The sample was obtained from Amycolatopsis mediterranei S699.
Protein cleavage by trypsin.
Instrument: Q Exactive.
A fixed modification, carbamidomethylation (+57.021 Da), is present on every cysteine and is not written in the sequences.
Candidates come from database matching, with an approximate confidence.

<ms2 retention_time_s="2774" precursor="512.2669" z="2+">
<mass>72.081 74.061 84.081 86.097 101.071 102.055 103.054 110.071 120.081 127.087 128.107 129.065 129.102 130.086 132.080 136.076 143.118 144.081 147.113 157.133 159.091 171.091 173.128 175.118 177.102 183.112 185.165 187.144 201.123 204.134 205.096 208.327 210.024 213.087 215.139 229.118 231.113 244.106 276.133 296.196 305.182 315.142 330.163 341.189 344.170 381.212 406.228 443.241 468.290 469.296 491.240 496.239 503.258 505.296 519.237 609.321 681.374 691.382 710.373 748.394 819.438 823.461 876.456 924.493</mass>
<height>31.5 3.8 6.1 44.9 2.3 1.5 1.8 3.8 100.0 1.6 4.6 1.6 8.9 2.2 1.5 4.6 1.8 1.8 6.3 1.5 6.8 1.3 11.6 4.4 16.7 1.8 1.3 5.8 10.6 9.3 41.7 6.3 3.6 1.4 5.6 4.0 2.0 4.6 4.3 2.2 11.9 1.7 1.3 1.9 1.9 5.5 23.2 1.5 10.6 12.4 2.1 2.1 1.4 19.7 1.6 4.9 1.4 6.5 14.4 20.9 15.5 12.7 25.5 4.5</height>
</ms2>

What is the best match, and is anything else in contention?
FGAGWVTTGK (very strong)

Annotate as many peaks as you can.
120.081 = immonium F, 205.096 = b2, 72.081 = immonium V, 876.456 = y9, 406.228 = y4, 748.394 = y7, 505.296 = y5, 177.102 = a2, 819.438 = y8, 305.182 = y3, 173.128 = VT-CO internal, 201.123 = VT internal, 204.134 = y2, 129.102 = y1-H2O, 159.091 = immonium W, 691.382 = y6, 147.113 = y1, 84.081 = immonium K-NH3, 244.106 = GW internal, 276.133 = b3, 74.061 = immonium T, 101.071 = GA-CO internal, 130.086 = y1-NH3, 491.240 = a5, 183.112 = VT-H2O internal, 315.142 = b4-H2O, 519.237 = b5, 129.065 = GA internal, 503.258 = parent-H2O(2+)

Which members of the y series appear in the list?
y1, y2, y3, y4, y5, y6, y7, y8 and y9.

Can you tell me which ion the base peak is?
m/z 120.081 is assigned as immonium F, that is, the immonium ion of phenylalanine.

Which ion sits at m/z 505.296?
m/z 505.296 is assigned as y5, that is, the last 5 residues (VTTGK), charge 1+.